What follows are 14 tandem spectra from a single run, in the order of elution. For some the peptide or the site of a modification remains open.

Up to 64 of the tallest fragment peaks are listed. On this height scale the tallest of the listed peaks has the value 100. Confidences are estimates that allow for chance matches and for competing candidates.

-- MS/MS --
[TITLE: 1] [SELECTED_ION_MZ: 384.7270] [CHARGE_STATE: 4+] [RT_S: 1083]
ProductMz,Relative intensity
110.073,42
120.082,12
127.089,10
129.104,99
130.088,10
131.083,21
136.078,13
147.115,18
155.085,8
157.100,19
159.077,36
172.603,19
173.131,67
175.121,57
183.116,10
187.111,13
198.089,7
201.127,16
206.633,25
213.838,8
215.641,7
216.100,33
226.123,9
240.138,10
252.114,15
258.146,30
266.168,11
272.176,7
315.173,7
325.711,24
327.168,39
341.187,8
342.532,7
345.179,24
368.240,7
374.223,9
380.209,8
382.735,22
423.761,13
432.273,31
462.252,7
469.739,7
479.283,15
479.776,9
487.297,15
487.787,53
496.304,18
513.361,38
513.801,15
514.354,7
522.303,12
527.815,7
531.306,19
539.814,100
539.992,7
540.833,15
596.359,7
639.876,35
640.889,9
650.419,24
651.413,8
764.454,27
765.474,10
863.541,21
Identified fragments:
H immonium 110.07
int(GV-CO) 129.10
a2 131.08
int(GV) 157.10
b2 159.08
int(SI-CO) 173.13
y1 175.12
int(SI-H2O) 183.12
int(VS) 187.11
int(SQ-H2O) 198.09
int(SI) 201.13
int(SQ) 216.10
b3-H2O 240.14
int(NH) 252.11
b3 258.15
y5++ 325.71
b4-H2O 327.17
b4 345.18
y3-NH3 368.24
y6-NH3++ 374.22
int(NHK) 380.21
y6++ 382.74
y7-NH3++ 423.76
y7++ 432.27
y8-NH3++ 487.79
y8++ 496.30
y4 513.36
y9-NH3++ 531.31
y9++ 539.81
y10++ 596.36
y11++ 639.88
y5 650.42
y6 764.45
y7 863.54
Call: TGVSISQVNHKPLR (confidence 0.99)
Calculated mass: 1534.8580 Da | Error: +13.6 ppm | From protein: Flotillin-1 (FLOT1, O75955)

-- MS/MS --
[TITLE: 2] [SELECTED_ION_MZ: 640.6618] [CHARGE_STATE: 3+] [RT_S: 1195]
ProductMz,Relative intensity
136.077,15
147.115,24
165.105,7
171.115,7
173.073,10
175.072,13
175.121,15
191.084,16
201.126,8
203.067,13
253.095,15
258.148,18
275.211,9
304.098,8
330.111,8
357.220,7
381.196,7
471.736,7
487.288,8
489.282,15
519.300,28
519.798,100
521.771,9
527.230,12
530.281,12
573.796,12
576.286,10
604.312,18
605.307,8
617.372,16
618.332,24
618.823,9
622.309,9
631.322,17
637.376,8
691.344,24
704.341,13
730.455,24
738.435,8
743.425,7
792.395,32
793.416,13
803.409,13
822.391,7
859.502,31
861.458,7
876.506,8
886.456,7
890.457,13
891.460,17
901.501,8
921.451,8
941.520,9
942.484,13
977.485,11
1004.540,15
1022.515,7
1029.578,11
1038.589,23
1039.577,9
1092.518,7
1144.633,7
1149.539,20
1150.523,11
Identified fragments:
y1 175.12
b3 258.15
b4 357.22
y5 489.28
y6 604.31
y7 691.34
y8 792.40
y9 891.46
Call: SAVVAAGGGSSGQVTSN[Deamidated]GSIGR (confidence 0.90)
Calculated mass: 1918.9344 Da | Error: +15.2 ppm | From protein: Putative lipid scramblase CLPTM1 (CLPTM1, O96005)

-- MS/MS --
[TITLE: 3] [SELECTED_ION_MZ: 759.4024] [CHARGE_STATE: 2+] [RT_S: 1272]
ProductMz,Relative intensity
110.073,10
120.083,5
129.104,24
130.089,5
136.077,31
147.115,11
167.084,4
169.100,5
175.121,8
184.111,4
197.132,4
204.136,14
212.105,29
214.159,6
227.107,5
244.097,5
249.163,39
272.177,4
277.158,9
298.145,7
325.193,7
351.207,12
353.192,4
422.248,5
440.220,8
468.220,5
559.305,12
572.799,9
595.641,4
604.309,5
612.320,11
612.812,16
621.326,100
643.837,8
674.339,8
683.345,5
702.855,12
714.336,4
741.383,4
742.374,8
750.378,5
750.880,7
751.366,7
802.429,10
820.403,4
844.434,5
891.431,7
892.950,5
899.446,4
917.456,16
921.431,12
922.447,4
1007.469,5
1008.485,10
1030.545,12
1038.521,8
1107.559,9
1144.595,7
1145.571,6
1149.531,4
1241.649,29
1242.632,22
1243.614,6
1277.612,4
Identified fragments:
H immonium 110.07
F immonium 120.08
y1-H2O 129.10
y1-NH3 130.09
Y immonium 136.08
y1 147.12
int(PN-CO) 184.11
y2 204.14
int(PN) 212.11
a2 249.16
b2 277.16
int(PNI) 325.19
y3 351.21
y4 422.25
int(PNID) 440.22
y5 559.31
y10++ 572.80
y11-H2O++ 612.32
y11-NH3++ 612.81
y11++ 621.33
y6 674.34
int(PNIDKD) 683.35
y12++ 702.86
p-NH3++ 750.88
y7 802.43
y8-H2O 899.45
y8 917.46
y9 1030.55
y10 1144.60
y11 1241.65
Call: LYPNIDKDHAFGK (confidence 0.99)
Calculated mass: 1516.7674 Da | Error: +15.0 ppm | From protein: Signal transducer and activator of transcription 1-alpha/beta (STAT1, P42224)

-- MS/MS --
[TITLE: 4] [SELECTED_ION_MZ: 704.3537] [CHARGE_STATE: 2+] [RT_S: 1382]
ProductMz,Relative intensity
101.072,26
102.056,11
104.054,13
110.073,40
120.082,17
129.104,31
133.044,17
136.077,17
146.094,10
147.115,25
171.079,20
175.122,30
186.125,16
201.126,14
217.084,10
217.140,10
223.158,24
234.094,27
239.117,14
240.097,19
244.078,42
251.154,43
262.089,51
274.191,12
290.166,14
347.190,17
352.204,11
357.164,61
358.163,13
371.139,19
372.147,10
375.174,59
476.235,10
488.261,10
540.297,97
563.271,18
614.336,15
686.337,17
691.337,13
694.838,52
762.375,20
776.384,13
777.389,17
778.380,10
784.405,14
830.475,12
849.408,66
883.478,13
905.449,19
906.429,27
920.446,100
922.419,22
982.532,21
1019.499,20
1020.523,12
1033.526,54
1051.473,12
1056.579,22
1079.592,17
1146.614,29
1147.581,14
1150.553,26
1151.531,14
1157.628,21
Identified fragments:
Q immonium 101.07
E immonium 102.06
y1-H2O 129.10
a1 133.04
y1 147.12
a2 234.09
b2-H2O 244.08
b2 262.09
y3 347.19
b3-H2O 357.16
b3 375.17
y4 476.24
b4 488.26
y5 563.27
y6 691.34
y7 762.38
y8 849.41
y9 920.45
y10 1033.53
y11 1146.61
Call: C[Carbamidomethyl]TLLASAQSEAEK (confidence 0.99)
Calculated mass: 1406.6711 Da | Error: +15.4 ppm | From protein: U5 small nuclear ribonucleoprotein 200 kDa helicase (SNRNP200, O75643)

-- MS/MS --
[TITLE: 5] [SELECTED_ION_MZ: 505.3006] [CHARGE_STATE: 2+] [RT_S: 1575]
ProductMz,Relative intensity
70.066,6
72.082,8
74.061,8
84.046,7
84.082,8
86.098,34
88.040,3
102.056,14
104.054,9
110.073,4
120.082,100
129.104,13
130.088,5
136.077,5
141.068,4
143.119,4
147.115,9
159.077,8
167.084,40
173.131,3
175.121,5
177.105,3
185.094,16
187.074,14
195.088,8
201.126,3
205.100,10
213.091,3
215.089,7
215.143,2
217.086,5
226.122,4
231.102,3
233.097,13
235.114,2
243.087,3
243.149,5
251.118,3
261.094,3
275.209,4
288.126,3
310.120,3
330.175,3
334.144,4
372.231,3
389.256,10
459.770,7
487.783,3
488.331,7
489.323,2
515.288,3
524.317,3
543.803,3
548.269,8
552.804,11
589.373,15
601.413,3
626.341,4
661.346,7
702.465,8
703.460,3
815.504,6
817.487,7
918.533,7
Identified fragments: no ion series assigned
Call: unassigned

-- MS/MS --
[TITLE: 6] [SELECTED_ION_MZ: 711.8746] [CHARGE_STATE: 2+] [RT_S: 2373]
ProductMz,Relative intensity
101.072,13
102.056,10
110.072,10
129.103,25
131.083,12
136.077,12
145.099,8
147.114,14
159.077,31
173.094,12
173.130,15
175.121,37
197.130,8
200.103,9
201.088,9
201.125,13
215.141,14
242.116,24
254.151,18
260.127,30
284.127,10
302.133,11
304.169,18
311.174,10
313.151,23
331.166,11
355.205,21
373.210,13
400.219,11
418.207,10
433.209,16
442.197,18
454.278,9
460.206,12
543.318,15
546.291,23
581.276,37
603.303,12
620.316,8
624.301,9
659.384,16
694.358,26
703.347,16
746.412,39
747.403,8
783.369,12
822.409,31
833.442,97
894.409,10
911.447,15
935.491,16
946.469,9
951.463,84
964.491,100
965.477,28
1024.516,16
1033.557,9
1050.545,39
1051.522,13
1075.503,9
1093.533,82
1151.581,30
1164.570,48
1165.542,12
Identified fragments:
Q immonium 101.07
E immonium 102.06
a2 131.08
Y immonium 136.08
b2 159.08
y1 175.12
b3-H2O 254.15
b4-H2O 355.21
b4 373.21
y3 418.21
b5-H2O 454.28
y4 581.28
y5 694.36
p-NH3++ 703.35
y6 822.41
y7 951.46
y8 1050.55
y9 1151.58
Call: GTLTVEQIYQDR (confidence 0.99)
Calculated mass: 1421.7151 Da | Error: +13.8 ppm | From protein: Flotillin-2 (FLOT2, Q14254)

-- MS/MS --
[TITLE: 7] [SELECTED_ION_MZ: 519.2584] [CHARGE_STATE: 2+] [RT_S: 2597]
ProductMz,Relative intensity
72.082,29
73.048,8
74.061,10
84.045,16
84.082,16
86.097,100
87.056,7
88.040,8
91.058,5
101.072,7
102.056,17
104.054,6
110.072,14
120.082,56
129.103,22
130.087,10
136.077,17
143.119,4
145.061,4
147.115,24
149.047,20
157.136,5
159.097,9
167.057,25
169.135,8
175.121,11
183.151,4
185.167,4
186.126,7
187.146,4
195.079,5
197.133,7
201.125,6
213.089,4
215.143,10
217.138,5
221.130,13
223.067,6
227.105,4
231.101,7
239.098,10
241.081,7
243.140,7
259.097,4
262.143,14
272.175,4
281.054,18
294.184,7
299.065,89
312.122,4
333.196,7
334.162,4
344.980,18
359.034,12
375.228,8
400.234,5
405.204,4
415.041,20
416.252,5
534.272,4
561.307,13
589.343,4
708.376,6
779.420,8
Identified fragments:
E-H2O immonium 84.05
K-NH3 immonium 84.08
L/I immonium 86.10
D immonium 88.04
a1 102.06
F immonium 120.08
y1-H2O 129.10
y1-NH3 130.09
y1 147.12
a2 231.10
b2-H2O 241.08
b2 259.10
y2 262.14
b3-H2O 312.12
y3 375.23
y4 561.31
y5 708.38
y6 779.42
Call: EEAFWIDK (confidence 0.95)
Calculated mass: 1036.4866 Da | Error: +15.1 ppm | From protein: Apoptotic chromatin condensation inducer in the nucleus (ACIN1, Q9UKV3)

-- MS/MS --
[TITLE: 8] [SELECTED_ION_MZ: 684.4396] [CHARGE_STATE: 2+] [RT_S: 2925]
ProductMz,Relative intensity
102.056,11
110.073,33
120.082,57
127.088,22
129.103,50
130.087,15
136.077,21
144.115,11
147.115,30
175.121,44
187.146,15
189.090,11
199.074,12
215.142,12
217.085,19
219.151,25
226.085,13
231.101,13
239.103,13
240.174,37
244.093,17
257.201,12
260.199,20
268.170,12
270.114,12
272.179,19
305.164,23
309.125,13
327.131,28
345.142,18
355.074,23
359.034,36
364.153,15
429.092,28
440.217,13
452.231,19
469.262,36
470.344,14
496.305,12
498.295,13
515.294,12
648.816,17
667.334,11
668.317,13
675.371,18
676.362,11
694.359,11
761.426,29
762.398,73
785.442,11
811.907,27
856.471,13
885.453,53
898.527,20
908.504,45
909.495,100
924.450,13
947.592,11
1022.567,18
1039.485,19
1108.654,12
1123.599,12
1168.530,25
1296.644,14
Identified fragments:
H immonium 110.07
y1-H2O 129.10
y1-NH3 130.09
y1 147.12
y2 260.20
b10++ 498.30
b8 785.44
b9 898.53
y9 947.59
b11 1108.65
Call: IGIHHGGLLPILK (confidence 0.80)

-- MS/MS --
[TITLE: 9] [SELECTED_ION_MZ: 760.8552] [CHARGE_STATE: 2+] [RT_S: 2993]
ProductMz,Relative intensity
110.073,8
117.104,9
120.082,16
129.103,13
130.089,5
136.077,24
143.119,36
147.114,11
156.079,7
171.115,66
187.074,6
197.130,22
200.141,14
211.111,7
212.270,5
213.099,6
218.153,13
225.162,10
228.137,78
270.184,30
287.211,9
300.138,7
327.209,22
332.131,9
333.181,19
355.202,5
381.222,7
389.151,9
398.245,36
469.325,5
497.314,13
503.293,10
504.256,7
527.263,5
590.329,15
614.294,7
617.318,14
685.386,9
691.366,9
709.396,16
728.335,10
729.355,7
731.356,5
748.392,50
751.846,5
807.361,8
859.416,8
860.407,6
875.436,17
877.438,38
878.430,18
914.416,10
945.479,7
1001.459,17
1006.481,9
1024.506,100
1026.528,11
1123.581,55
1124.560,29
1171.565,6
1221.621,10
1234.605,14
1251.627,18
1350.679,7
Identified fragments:
H immonium 110.07
Y immonium 136.08
y1 156.08
b2 187.07
y2 213.10
y3 300.14
b3-H2O 332.13
b4-H2O 389.15
y5 527.26
y6 614.29
y7 728.34
p-H2O++ 751.85
y8 914.42
y9 1001.46
y11 1171.57
Call: EGYGLSWNSNLSGH (confidence 0.90)
Calculated mass: 1519.6692 Da | Error: +17.5 ppm | From protein: Histone-binding protein RBBP7 (RBBP7, Q16576)

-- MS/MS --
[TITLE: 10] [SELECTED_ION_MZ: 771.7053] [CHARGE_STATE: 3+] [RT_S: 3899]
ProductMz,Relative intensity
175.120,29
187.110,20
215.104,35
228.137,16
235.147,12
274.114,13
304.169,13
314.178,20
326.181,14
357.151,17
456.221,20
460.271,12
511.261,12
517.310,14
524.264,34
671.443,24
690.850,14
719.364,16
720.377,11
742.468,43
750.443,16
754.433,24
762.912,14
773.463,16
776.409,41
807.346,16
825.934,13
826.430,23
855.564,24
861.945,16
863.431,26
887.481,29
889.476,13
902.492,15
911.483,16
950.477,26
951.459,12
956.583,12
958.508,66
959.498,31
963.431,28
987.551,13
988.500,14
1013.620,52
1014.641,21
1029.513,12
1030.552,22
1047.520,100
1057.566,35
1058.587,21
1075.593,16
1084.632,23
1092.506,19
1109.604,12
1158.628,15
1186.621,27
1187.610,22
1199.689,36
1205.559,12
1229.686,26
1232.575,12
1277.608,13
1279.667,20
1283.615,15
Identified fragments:
y1 175.12
b4-H2O 357.15
b5-H2O 456.22
y5 517.31
y11++ 524.26
y7 719.36
y8 776.41
y9 863.43
y10 950.48
y11-H2O 1029.51
y11 1047.52
y13 1277.61
Call: SGETVAAFC[Carbamidomethyl]LTEPSSGSDAASIR (confidence 0.90)
Calculated mass: 2312.0591 Da | Error: +15.1 ppm | From protein: Very long-chain specific acyl-CoA dehydrogenase, mitochondrial (ACADVL, P49748)

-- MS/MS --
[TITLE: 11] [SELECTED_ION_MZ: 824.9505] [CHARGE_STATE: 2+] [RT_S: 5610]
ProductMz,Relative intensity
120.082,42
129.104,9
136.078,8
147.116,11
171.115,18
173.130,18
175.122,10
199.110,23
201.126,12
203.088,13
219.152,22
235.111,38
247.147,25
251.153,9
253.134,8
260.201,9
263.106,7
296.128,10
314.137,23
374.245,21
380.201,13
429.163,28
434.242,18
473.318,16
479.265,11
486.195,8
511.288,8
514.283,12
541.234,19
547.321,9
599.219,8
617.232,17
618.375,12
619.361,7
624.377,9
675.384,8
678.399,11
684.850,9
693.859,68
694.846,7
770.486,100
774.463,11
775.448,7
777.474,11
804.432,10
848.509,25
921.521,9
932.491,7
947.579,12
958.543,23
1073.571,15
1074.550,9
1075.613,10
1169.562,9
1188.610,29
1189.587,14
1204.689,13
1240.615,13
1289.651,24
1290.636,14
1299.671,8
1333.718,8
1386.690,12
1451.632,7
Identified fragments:
Y immonium 136.08
y1 175.12
b2 203.09
y6 678.40
y7 777.47
y8 848.51
y9 947.58
y10 1075.61
y11 1204.69
y12 1333.72
Call: MAIEEQVAVIYAGVR (confidence 0.90)
Calculated mass: 1647.8654 Da | Error: +12.7 ppm | From protein: ATP synthase F(1) complex subunit alpha, mitochondrial (ATP5F1A, P25705)

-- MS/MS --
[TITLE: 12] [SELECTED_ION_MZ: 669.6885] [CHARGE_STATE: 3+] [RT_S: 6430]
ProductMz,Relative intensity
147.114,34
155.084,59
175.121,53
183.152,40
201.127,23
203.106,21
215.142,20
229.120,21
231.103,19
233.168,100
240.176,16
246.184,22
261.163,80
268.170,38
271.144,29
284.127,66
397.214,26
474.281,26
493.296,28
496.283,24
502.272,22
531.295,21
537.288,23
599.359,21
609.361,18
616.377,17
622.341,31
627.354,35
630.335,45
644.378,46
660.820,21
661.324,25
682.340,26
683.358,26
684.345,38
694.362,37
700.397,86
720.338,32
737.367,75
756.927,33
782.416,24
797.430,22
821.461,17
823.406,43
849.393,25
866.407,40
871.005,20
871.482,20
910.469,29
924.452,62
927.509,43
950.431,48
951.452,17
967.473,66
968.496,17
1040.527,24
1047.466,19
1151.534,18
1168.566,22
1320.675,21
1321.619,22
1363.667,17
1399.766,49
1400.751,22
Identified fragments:
y1 175.12
a2 233.17
b2 261.16
int(VGN) 271.14
int(PAD) 284.13
int(LPAD) 397.21
y3 493.30
b5 531.30
y4 622.34
b6-NH3 627.35
b6 644.38
y11++ 682.34
y5-NH3 720.34
y5 737.37
y6-NH3 849.39
y6 866.41
b9-NH3 910.47
b9 927.51
y7-NH3 950.43
y7 967.47
y11 1363.67
Call: LFVGNLPADITEDEFK[Carbamyl]R (confidence 0.90)
Calculated mass: 2006.0109 Da | Error: +16.3 ppm | From protein: Splicing factor, proline- and glutamine-rich (SFPQ, P23246)

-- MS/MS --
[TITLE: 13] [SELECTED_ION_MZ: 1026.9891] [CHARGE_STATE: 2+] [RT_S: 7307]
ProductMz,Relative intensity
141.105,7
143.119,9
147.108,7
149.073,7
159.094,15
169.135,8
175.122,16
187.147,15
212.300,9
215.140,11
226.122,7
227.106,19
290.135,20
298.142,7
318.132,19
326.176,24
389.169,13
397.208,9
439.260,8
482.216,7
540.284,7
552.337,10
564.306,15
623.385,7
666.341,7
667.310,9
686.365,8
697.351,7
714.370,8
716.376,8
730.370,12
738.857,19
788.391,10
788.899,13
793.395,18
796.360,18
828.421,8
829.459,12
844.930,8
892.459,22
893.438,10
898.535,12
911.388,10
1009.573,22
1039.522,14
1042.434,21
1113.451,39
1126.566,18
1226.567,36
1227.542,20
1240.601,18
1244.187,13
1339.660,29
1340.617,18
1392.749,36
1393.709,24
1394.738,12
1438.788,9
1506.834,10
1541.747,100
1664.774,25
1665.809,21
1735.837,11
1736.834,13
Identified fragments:
W immonium 159.09
a2 290.14
int(APE) 298.14
b2 318.13
int(PEV) 326.18
b3 389.17
int(PEVI) 439.26
y4 482.22
int(PEVILA) 623.39
y6 667.31
y7 796.36
y8 911.39
y9 1042.43
y10 1113.45
y11 1226.57
y12 1339.66
y15 1664.77
y16 1735.84
y16 13C 1736.83
Call: WMAPEVILAMDEGQYDGK (confidence 0.90)
Calculated mass: 2051.9332 Da | Error: +14.8 ppm

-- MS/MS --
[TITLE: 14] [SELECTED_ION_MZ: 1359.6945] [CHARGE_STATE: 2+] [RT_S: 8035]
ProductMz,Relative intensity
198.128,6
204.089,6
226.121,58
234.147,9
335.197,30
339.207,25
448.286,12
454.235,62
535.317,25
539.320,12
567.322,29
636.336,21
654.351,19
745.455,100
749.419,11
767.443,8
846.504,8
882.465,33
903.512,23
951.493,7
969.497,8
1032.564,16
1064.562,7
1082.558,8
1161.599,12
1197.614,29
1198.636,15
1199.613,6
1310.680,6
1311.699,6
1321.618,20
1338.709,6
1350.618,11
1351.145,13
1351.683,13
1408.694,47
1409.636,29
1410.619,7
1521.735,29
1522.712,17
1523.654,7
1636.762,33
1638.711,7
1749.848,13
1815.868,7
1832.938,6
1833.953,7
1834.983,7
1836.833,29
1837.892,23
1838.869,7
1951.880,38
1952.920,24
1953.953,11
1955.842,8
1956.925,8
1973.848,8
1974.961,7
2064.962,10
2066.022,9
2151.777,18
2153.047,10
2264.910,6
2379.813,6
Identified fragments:
a2 198.13
b2 226.12
y2 234.15
y3 335.20
b3 339.21
y4 448.29
b4 454.24
y5 535.32
a5 539.32
b5 567.32
b6-H2O 636.34
b6 654.35
y7 745.46
b7-H2O 749.42
b7 767.44
y8 846.50
b8 882.47
y9 903.51
b9-H2O 951.49
b9 969.50
y10 1032.56
b10-H2O 1064.56
b10 1082.56
y11 1161.60
b11 1197.61
b12 1310.68
y12 1321.62
p-NH3++ 1351.15
y13 1408.69
y14 1521.74
y15 1636.76
y16 1749.85
b16 1815.87
y18 1951.88
b18-NH3 1956.93
y19 2064.96
Call: PQLDLSIDSLDLSC[Carbamidomethyl]EEGTPLSITSK (confidence 0.99)
Calculated mass: 2717.3317 Da | Error: +15.7 ppm | From protein: Nuclear mitotic apparatus protein 1 (NUMA1, Q14980)

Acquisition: The analysed material came from Homo sapiens. Urea lysis, FASP trypsin digestion; nanoLC (EASY nLC 1200, 30 cm C18, 150 min gradient) on Q Exactive HF-X, data-dependent acquisition, HCD top 60. Digestion was done with trypsin. Precursor fragmentation: HCD.